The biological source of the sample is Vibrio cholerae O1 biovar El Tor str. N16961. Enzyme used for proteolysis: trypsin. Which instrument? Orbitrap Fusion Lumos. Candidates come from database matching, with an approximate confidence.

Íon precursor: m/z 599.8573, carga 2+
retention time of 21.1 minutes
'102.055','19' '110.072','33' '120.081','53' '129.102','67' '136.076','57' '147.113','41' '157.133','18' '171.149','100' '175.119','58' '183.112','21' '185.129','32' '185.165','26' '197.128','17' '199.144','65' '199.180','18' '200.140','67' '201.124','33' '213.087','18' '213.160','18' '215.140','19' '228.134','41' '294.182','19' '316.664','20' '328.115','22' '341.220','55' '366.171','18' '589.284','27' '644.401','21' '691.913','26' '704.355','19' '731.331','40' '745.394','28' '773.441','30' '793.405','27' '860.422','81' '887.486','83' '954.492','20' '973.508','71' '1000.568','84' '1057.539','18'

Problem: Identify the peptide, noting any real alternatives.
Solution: VVINEAIELAK
Estimated probability: 99%

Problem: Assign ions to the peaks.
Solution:
147.11,y1
644.40,y6
773.44,y7
887.49,y8
1000.57,y9
199.14,b2
129.10,y1-H2O
200.14,y2-H2O
201.12,y2-NH3
171.15,a2
102.06,immonium E
Probable second peptide in the scan: NLLDSALNGQR (2+), giving y1 175.12, b2 228.13, b3 341.22, y7 745.39, y8 860.42, y9 973.51